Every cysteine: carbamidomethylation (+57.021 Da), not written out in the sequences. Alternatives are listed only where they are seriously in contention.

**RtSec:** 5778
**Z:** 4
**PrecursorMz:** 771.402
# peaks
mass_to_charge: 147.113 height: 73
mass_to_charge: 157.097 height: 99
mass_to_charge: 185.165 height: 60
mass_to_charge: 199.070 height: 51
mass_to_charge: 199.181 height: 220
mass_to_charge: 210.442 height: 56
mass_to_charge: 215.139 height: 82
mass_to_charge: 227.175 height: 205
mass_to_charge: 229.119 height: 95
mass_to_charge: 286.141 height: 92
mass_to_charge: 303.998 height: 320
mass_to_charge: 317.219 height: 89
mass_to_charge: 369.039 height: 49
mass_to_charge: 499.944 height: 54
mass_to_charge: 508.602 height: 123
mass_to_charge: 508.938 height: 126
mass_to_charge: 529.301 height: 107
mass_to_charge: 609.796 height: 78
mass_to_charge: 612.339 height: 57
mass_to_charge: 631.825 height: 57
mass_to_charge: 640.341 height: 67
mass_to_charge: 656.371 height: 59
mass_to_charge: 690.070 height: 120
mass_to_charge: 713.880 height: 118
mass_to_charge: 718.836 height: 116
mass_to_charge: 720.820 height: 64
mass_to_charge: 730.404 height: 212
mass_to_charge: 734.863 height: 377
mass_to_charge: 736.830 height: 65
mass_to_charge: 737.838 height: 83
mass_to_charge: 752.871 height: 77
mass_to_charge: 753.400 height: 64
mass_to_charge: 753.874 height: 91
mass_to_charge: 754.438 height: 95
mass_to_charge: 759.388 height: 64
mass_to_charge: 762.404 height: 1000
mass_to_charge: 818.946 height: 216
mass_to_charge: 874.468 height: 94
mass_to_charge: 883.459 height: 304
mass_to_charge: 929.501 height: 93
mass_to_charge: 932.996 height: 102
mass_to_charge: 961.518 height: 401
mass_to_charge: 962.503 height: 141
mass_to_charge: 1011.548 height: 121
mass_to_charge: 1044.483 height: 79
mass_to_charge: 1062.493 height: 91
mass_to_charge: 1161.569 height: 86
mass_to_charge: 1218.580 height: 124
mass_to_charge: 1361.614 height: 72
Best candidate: LIVGGMMGSSEVGVELPFQLM[Oxidation]HPKPDAVK
Confidence: 99%
Calculated monoisotopic mass: 3081.5701 Da; Explained intensity: 66%; Bonds covered: 14 of 28; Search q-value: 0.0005; Protein: S-arrestin (saga, Q6NUV2); Taxon: Danio rerio; Precursor neutral mass: 3081.579 Da; Order taken from the database: V3-G8, S9-E11, Q19-H22, P23-K24, P25-D26, A27-V28
Annotated peaks: y(13) 2+ 762.404; y(17) 2+ 961.518; y(15) 2+ 883.459; a(2) 199.181; y(14) 2+ 818.946; y(13)-CH4SO 2+ 730.404; b(2) 227.175; y(13) 3+ iso1 508.938; b(13) 1218.580; y(13) 3+ 508.602; y(12) 2+ 713.880; y(5) 529.301; y(16) 2+ 932.996; internal-VG 157.097; internal-EV 229.119; y(7) 754.438; y(8)-NH3 874.468; internal-EVG 286.141; b(11) 1062.493; y(3) 317.219; b(12) 1161.569; b(11)-H2O 1044.483; y(1) 147.113; y(11) 2+ 640.341; y(13)-H2O 2+ 753.400; b(8) 759.388; y(11)-NH3 2+ 631.825

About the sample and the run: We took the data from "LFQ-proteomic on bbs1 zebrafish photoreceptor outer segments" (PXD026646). The specimen is from Danio rerio. Recorded for this sample: material: photoreceptor outer segments (retina); genotype: wild type sibling; time: adult, 5 months; extract: sucrose gradient enriched outer segments. enzyme=trypsin. Acquisition: HCD on Q Exactive HF.